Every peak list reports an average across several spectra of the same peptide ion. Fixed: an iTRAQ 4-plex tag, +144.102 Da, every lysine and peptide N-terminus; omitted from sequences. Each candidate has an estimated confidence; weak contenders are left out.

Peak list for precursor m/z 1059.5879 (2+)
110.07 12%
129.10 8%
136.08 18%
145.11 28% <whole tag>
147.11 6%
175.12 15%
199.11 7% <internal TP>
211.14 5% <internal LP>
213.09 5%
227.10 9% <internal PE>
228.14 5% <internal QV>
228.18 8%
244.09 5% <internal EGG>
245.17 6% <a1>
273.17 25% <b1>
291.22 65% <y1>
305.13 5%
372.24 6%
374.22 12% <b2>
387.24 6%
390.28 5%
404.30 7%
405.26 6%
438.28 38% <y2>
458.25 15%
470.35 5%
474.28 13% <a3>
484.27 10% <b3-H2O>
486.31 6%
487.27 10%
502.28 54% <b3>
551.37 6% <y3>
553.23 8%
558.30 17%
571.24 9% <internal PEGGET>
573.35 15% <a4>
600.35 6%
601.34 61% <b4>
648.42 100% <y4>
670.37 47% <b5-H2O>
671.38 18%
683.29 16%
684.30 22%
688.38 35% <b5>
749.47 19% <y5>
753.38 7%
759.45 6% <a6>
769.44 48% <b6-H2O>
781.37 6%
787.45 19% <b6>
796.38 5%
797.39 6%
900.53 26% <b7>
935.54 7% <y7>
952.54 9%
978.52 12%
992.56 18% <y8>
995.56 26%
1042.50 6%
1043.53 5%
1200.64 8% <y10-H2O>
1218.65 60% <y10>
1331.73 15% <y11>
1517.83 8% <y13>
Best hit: QTQVSVLPEGGETPLFK
Match probability: 0.99
Calculated mass: 2117.1612 Da

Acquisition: Material from Plasmodium falciparum was analysed. Fragmentation technique: HCD.